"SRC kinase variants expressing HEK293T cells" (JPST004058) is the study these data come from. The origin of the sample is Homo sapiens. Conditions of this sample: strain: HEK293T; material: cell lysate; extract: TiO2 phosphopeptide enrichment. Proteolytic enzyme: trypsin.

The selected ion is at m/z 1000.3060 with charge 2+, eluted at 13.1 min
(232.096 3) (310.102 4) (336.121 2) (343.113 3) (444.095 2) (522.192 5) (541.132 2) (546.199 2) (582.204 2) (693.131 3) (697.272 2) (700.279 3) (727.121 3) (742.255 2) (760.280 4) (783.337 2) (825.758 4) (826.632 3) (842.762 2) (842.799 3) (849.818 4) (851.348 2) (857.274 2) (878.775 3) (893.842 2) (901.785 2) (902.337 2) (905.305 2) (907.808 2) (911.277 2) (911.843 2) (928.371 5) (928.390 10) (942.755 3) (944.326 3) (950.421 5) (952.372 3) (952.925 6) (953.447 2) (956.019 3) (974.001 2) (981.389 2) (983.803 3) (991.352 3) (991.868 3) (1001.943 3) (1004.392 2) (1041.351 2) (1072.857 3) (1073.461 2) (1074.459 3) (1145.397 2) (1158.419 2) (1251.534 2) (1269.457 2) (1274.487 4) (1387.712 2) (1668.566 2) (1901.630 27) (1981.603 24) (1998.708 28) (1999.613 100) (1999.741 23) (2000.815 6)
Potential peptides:
1) EDAEHHPDEDVDES(+79.97)ES(+79.97) (90%)
Mods: phosphorylation on S14 and phosphorylation on S16
Molecular formula: C72H104N20O43P2
Calculated monoisotopic mass: 1998.6041 Da
Share of listed intensity explained: 30%
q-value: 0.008
Protein match: Crooked neck-like protein 1 (CRNKL1, Q9BZJ0)
Protein positions: 833-848
Precursor neutral mass: 1998.597 Da
Labelled peaks: b5 (582.204) | y13^2 (842.762) | b15^2 (907.808) | b11 (1274.487) | parent (1999.613)